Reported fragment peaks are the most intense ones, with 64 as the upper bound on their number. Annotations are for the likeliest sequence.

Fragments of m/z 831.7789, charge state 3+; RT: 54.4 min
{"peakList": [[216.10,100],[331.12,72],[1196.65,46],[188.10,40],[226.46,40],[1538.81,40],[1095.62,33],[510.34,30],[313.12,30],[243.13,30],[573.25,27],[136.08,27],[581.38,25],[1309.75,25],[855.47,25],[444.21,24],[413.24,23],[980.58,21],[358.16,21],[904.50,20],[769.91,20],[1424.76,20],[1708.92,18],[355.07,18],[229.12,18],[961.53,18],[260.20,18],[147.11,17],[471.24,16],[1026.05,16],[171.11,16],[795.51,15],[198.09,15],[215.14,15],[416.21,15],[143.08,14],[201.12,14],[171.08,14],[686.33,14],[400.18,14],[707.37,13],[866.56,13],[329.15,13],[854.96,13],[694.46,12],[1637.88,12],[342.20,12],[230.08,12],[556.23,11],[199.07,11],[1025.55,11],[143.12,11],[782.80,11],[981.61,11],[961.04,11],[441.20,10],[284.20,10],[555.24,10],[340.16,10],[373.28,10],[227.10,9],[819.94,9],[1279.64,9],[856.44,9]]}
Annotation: int VA-CO = 143.12; y(1) = 147.11; int VA = 171.11; a(2) = 188.10; b(2)-H2O = 198.09; b(2)-NH3 = 199.07; int DI-CO = 201.12; int LT = 215.14; b(2) = 216.10; int DI = 229.12; int ND = 230.08; int IE = 243.13; y(2) = 260.20; int IVA = 284.20; b(3)-H2O = 313.12; int VND = 329.15; b(3) = 331.12; int EIV = 342.20; int DIE = 358.16; y(3) = 373.28; int AVND = 400.18; int EIVA = 413.24; a(4) = 416.21; b(4) = 444.21; int DIEI = 471.24; y(4) = 510.34; b(5)-H2O = 555.24; b(5)-NH3 = 556.23; b(5) = 573.25; y(5) = 581.38; b(6) = 686.33; y(6) = 694.46; y(14)²⁺ = 769.91; y(7) = 795.51; y(16)²⁺ = 854.96; y(16)²⁺+i = 855.47; b(8) = 856.44; y(8) = 866.56; y(17)²⁺ = 904.50; y(18)²⁺ = 961.04; y(9) = 980.58; y(19)²⁺ = 1025.55; y(19)²⁺+i = 1026.05; y(10) = 1095.62; y(11) = 1196.65; b(12)-H2O = 1279.64; y(12) = 1309.75; y(13) = 1424.76; y(14) = 1538.81; y(15) = 1637.88; y(16) = 1708.92
ID: NTDIEIVAVNDLTDNATLAHLLK (confidence 99%)
Modifications: none | Elemental formula: C108H181N29O38 | Precursor mass error: +1.1 ppm | Share of listed intensity explained: 84% | Cleavages seen: 21 of 22 | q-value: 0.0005 | Residues the ladder does not order: N1-T2

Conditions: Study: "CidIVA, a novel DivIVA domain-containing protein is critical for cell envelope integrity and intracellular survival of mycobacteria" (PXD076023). Sample conditions: organism: Mycobacterium smegmatis; material: cell lysate immunoprecipitate; treatment: anti-FLAG pull-down; time: 12 h growth. Proteolytic enzyme: trypsin. Spectra were acquired by HCD fragmentation; the instrument was orbitrap.